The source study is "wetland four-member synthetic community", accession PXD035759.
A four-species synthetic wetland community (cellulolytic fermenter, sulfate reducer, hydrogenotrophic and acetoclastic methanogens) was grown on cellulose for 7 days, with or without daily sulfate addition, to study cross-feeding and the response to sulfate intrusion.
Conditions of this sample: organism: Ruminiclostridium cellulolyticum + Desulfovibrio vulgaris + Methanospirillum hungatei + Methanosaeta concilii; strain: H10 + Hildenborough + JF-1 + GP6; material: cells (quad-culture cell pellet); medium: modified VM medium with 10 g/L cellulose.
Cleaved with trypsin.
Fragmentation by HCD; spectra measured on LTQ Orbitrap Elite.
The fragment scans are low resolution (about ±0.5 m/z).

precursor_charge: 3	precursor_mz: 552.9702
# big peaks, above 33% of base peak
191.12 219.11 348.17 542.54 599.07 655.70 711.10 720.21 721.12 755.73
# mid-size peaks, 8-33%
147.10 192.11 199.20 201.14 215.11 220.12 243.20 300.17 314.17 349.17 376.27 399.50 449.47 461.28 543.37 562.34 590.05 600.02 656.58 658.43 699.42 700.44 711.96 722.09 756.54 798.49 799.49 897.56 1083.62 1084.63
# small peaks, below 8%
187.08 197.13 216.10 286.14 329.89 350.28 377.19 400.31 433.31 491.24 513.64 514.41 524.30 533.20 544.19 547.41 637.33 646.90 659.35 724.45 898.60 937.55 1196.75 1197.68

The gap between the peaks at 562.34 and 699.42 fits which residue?
gap=137.08; residue=histidine (H); residue mass=137.06

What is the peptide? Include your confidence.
{"FAELLGEVVHADTKK": "very strong, 99%"}

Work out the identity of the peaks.
mz,ion
147.10,y1
376.27,y3
491.24,y4
562.34,y5
699.42,y6
798.49,y7
897.56,y8
449.47,y8^2
300.17,y8^3
1083.62,y10
542.54,y10^2
1196.75,y11
599.07,y11^2
655.70,y12^2
720.21,y13^2
219.11,b2
348.17,b3
461.28,b4
590.05,y11-H2O^2
711.10,y13-H2O^2
201.14,b2-H2O
191.12,a2
433.31,a4
755.73,y14^2 or b14^2
377.19,y3+i
700.44,y6+i
799.49,y7+i
898.60,y8+i
1084.63,y10+i

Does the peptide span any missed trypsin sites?
The count is 1, after K14.

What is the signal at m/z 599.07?
m/z: 599.07 | Ion: y11^2 | Description: the last 11 residues (LGEVVHADTKK), charge 2+

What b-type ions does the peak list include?
b2, b3 and b4.

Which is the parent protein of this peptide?
Rubrerythrin (Ccel_0902, B8I8P1, Ruminiclostridium cellulolyticum), residues 109 to 123.